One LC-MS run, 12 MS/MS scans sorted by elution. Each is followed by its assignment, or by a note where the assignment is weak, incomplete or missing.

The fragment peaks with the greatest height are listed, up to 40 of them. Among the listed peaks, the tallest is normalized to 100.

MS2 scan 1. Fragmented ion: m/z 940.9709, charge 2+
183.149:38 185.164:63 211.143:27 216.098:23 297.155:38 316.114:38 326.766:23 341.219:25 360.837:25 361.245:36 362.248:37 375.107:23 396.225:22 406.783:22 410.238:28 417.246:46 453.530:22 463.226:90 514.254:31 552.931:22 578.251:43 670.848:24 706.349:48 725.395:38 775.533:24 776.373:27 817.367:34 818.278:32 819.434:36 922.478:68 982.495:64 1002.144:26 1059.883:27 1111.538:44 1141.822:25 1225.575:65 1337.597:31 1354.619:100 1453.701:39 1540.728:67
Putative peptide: LVQSVENEYLKDNSSR - 0.99
PTMs: none; Precursor mass error: -0.2 ppm; Residues whose order the peaks leave open: L1-Q3, N13-R16
Matched peaks:
185.164,a2
216.098,internal QS
341.219,b3
410.238,b4-H2O
463.226,y4
578.251,y5
706.349,y6
819.434,y7
982.495,y8
1111.538,y9
1225.575,y10
1337.597,y11-NH3
1354.619,y11
1453.701,y12
1540.728,y13

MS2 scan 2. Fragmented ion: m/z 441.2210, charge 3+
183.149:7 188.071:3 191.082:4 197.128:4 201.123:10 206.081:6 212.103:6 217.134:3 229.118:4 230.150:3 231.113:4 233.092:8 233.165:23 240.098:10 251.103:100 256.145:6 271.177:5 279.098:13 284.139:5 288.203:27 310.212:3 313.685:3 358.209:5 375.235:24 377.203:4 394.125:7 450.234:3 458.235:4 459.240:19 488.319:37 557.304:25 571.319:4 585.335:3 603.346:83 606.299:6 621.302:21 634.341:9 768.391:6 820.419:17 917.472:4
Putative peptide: EQFPWEKTEK - 0.90
PTMs: none; Precursor mass error: +4.6 ppm; Residues whose order the peaks leave open: E1-F3, E6-K7, T8-K10
Matched peaks:
240.098,b2-H2O
377.203,y3
450.234,y7-H2O 2+
459.240,y7 2+
634.341,y5
820.419,y6
917.472,y7
Apparently also in the isolation window: DYDISIR, charge 2, m/z 441.22; its peaks: b2 279.098, y2 288.203, y3 375.235, b3 394.125, y4 488.319, y5 603.346

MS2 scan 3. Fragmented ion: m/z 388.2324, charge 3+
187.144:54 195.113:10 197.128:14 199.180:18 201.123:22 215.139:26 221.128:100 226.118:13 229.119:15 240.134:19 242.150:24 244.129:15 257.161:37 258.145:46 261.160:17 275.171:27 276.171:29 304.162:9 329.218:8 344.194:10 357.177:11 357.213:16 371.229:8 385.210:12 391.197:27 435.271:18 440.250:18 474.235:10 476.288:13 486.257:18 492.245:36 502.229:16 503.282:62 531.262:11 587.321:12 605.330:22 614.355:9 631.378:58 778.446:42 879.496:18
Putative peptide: GLITFKDIQK - 0.99
PTMs: none; Precursor mass error: -0.3 ppm; Residues whose order the peaks leave open: G1-I3, D7-I8, Q9-K10
Matched peaks:
257.161,y2-H2O
258.145,y2-NH3
275.171,y2
357.177,internal DIQ
357.213,internal KDI
371.229,y3-NH3
391.197,internal FKD
440.250,y7 2+
486.257,y4-NH3
492.245,internal TFKD
503.282,y4
614.355,y5-NH3
631.378,y5
778.446,y6
879.496,y7

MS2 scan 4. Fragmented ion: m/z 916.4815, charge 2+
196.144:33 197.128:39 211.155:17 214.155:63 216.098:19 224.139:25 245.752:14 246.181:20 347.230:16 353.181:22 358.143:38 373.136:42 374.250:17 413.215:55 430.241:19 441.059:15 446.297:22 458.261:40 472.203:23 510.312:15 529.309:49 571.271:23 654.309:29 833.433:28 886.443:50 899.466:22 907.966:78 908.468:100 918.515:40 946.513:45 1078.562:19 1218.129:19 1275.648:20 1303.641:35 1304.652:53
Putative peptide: RVGGATYQIPMEVPASR - 0.90
PTMs: none; Precursor mass error: +4.0 ppm; Residues whose order the peaks leave open: R1-Q8, P10-E12, P14-R17
Matched peaks:
358.143,internal PME
413.215,y4-NH3
430.241,y4
529.309,y5
833.433,b8
886.443,y8
907.966,parent-NH3 2+
908.468,parent-NH3 2+ M+1
918.515,a9
946.513,b9
1275.648,a12
1303.641,b12
1304.652,b12 M+1

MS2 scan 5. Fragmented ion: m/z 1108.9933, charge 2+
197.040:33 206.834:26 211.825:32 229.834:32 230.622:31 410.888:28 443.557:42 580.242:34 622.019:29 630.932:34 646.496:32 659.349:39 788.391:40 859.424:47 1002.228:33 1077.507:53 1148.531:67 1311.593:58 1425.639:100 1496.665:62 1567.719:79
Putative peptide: GAAEASYAANYASMAEEVQAGR - 0.90
PTMs: none; Precursor mass error: -3.8 ppm; Residues whose order the peaks leave open: G1-Y7, S13-M14, E17-R22
Matched peaks:
659.349,y6
788.391,y7
859.424,y8
1077.507,y10
1148.531,y11
1311.593,y12
1425.639,y13
1496.665,y14
1567.719,y15

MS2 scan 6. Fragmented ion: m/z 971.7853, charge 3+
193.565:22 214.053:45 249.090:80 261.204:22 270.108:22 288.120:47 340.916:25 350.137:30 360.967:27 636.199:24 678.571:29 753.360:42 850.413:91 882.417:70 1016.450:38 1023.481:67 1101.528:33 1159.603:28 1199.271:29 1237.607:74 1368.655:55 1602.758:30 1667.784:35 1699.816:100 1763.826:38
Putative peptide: TM(+15.99)TDALGTEITPPHMTIASYGGTGTAM(+15.99)R - 0.60
Matched peaks:
249.090,b2
270.108,internal TDA-H2O
288.120,internal TDA
350.137,b3
850.413,y17-CH4SO 2+
882.417,y17 2+
1016.450,y10
1368.655,y14-CH4SO
1699.816,y17-CH4SO
1763.826,y17

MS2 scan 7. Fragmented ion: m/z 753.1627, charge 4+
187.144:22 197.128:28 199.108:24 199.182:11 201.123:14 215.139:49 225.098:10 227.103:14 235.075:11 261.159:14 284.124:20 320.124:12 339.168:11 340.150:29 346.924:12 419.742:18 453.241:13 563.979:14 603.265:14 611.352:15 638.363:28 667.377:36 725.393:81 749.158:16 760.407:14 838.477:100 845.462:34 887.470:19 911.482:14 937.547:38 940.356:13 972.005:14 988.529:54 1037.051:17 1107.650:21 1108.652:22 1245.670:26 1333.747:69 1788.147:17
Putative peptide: EIDLAVHSLKDVPTGTPEGLVISSFTKR - 0.90
PTMs: none; Precursor mass error: +1.1 ppm; Residues whose order the peaks leave open: E1-V12, P13-T16, G19-L20, S24-R28
Matched peaks:
197.128,internal VP
199.108,internal PT
201.123,internal SL
215.139,a2
225.098,internal HS
227.103,internal PE
284.124,internal PEG
340.150,b3-H2O
419.742,y7 2+
563.979,y16 3+
638.363,y5
667.377,y12 2+
725.393,y6
838.477,y7
845.462,y16 2+
887.470,b17 2+
937.547,y8
1037.051,b20 2+
1107.650,y10
1108.652,y10 M+1
1333.747,y12

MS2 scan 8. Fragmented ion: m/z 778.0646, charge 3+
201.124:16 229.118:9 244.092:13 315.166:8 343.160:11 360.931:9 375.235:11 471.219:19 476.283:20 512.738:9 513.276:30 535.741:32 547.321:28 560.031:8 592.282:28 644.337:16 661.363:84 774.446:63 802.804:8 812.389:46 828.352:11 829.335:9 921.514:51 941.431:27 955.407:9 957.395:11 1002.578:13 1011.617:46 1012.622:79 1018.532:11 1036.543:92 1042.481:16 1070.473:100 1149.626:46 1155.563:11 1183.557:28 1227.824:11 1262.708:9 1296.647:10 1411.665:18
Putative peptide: IQRDPSDEELLDFLNATSLR - 0.99
PTMs: none; Precursor mass error: +0.6 ppm; Residues whose order the peaks leave open: I1-D4, P5-D7, S18-R20
Matched peaks:
201.124,internal SL
229.118,internal LD
375.235,y3
471.219,b8 2+
476.283,y4
513.276,b4
535.741,b9 2+
547.321,y5
592.282,b10 2+
644.337,y6-NH3
661.363,y6
774.446,y7
812.389,b7
921.514,y8
941.431,b8
1018.532,y9-H2O
1036.543,y9
1042.481,a9
1070.473,b9
1149.626,y10
1155.563,a10
1183.557,b10
1262.708,y11
1296.647,b11
1411.665,b12

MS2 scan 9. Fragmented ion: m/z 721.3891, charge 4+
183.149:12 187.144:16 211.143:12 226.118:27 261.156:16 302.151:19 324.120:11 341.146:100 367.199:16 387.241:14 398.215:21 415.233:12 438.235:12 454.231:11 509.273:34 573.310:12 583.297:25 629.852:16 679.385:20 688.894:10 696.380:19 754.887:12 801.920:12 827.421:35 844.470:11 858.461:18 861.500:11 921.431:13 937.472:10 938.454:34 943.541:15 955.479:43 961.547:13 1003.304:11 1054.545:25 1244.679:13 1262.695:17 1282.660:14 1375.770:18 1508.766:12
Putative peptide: IPGFPIVLHGASSVPQDLVQMINAHGGK - 0.90
PTMs: none; Precursor mass error: +0.0 ppm; Residues whose order the peaks leave open: I1-P2, G3-F4, P5-V14, P15-Q16, N23-A24, G26-K28
Matched peaks:
183.149,a2
211.143,b2
226.118,internal PQ
261.156,y3
302.151,internal PGF
341.146,internal PQD
387.241,a4
398.215,y4
415.233,b4
454.231,internal PQDL
583.297,y6
629.852,b13-H2O 2+
679.385,b14-H2O 2+
696.380,y7
827.421,y8
858.461,b17 2+
938.454,y9-NH3
955.479,y9
1054.545,y10
1282.660,y12
1375.770,b14

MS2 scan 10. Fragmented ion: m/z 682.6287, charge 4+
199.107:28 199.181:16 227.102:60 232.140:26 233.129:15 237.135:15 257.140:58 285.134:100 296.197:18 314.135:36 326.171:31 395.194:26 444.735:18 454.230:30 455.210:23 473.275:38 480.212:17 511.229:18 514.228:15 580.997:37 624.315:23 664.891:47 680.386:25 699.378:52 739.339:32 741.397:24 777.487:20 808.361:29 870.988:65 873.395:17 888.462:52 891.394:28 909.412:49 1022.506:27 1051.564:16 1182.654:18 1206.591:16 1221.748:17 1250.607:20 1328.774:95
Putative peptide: ASM(+15.99)KPPLFVPESVPAFHVLELFKK - 0.60
Matched peaks:
314.135,internal PES
326.171,internal VPE
444.735,b8 2+
514.228,b5-NH3
580.997,y15 3+
664.891,y11 2+
741.397,b7
777.487,y6
870.988,y15 2+
888.462,b8
1328.774,y11

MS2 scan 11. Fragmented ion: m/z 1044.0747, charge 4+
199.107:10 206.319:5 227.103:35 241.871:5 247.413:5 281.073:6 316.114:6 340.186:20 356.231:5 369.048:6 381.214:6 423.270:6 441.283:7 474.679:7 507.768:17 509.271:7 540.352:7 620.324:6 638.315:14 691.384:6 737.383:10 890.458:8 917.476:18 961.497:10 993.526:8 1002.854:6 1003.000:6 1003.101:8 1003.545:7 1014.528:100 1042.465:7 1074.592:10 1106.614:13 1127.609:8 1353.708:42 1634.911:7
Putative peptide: AIKQVYEELLASGAIKPKPEIDEALLPELPPSVQEVMK - 0.60
Matched peaks:
199.107,internal PE-CO
227.103,internal PE
316.114,internal DEA
340.186,internal PEI
356.231,internal KQV
381.214,internal PPSV
423.270,b4-H2O
441.283,b4
507.768,y9 2+
509.271,internal PPSVQ
540.352,b5
620.324,y11-NH3 2+
638.315,internal PPSVQE
917.476,y8
961.497,b8
1014.528,y9
1074.592,b9
1127.609,y10
1353.708,y12

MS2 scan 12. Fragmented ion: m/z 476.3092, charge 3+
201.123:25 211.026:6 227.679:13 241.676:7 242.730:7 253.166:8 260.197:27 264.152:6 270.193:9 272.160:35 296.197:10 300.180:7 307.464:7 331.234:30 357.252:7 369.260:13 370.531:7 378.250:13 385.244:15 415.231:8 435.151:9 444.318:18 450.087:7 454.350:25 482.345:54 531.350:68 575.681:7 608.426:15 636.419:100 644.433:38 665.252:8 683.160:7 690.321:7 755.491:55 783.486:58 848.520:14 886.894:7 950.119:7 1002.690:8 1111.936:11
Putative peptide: LRVLPGFLSLALK - 0.99
PTMs: none; Precursor mass error: -1.0 ppm; Residues whose order the peaks leave open: L1-R2, L12-K13
Matched peaks:
201.123,internal LS
241.676,b4 2+
253.166,b2-NH3
260.197,y2
270.193,b2
272.160,internal SLA
331.234,y3
369.260,b3
385.244,internal LSLA
415.231,internal LPGF
444.318,y4
454.350,a4
482.345,b4
531.350,y5
608.426,a6
636.419,b6
644.433,y6
755.491,a7
783.486,b7
848.520,y8

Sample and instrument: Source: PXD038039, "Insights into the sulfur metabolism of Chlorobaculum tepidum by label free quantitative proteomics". The sample under study is from Chlorobaculum tepidum TLS. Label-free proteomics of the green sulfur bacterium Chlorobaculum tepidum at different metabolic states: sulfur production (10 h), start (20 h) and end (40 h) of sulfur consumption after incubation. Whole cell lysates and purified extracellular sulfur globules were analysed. Sample details: material: whole cell lysate; time: 40 hours post incubation. Proteins were cut into peptides with trypsin. The peptide ions were fragmented by HCD.